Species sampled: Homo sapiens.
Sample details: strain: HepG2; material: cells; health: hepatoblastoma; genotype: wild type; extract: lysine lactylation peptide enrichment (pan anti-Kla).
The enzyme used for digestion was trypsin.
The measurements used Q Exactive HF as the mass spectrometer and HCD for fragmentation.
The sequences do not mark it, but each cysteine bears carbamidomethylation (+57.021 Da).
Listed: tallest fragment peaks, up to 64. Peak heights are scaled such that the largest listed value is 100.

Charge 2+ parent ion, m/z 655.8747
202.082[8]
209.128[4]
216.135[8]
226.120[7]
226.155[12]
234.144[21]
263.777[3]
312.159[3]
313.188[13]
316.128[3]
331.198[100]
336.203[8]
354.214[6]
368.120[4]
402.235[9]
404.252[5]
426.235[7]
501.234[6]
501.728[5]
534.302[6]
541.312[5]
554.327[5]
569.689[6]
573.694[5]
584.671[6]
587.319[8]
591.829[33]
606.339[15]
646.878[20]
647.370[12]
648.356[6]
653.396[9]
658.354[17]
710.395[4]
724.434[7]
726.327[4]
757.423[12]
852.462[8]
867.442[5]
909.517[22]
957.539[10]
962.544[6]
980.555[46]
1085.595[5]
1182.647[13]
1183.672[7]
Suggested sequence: KPQK(+72.02)VAGGAAPSK
Estimated probability: 90%
Close rivals: none
Intensity explained: 76% | Residues whose order the peaks leave open: G7-A9, S12-K13
Peak assignments:
202.082[8] (unassigned)
209.128[4] (b2-NH3)
216.135[8] (y2-H2O)
226.120[7] (internal PQ)
226.155[12] (b2)
234.144[21] (y2)
263.777[3] (unassigned)
312.159[3] (unassigned)
313.188[13] (y3-H2O)
316.128[3] (unassigned)
331.198[100] (y3)
336.203[8] (b3-H2O)
354.214[6] (b3)
368.120[4] (unassigned)
402.235[9] (y4)
404.252[5] (unassigned)
426.235[7] (internal PQK(+72.02))
501.234[6] (unassigned)
501.728[5] (unassigned)
534.302[6] (y11-H2O^2)
541.312[5] (unassigned)
554.327[5] (b4)
569.689[6] (unassigned)
573.694[5] (unassigned)
584.671[6] (unassigned)
587.319[8] (y7)
591.829[33] (y12^2)
606.339[15] (unassigned)
646.878[20] (unassigned)
647.370[12] (precursor-NH3^2)
648.356[6] (unassigned)
653.396[9] (b5)
658.354[17] (y8)
710.395[4] (unassigned)
724.434[7] (b6)
726.327[4] (unassigned)
757.423[12] (y9)
852.462[8] (unassigned)
867.442[5] (unassigned)
909.517[22] (b9)
957.539[10] (y10)
962.544[6] (b10-H2O)
980.555[46] (b10)
1085.595[5] (y11)
1182.647[13] (y12)
1183.672[7] (unassigned)